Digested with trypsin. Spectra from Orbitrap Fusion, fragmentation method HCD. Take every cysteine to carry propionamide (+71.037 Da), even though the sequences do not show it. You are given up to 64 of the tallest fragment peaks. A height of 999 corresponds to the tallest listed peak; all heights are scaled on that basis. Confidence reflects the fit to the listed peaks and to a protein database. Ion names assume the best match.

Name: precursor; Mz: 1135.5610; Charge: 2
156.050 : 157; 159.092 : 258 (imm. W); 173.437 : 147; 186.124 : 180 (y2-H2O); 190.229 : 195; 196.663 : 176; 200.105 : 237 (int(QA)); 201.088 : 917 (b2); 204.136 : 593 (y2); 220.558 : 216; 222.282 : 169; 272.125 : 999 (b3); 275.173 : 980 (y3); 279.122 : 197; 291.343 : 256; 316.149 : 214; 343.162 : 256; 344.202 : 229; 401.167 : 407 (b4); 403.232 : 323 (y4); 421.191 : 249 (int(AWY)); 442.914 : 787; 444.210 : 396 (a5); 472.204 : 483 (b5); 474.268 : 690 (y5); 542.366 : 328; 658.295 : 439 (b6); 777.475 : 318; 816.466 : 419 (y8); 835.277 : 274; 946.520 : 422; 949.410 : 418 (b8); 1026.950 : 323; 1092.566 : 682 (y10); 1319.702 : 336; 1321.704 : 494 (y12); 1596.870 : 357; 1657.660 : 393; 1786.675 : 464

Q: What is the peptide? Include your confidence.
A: AEAEAWYQTKFETLQAQAGK (prob. 99%)

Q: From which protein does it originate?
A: Keratin, type II cytoskeletal 7 (KRT7, P08729), residues 277 to 296.

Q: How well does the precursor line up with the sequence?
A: With a calculated m/z of 1135.5580, the error comes to +2.6 ppm.

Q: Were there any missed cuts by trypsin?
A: Yes: after K10 (1 in all).

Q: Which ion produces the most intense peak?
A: The m/z 272.125 peak is b3, meaning the first 3 residues (AEA), charge 1+.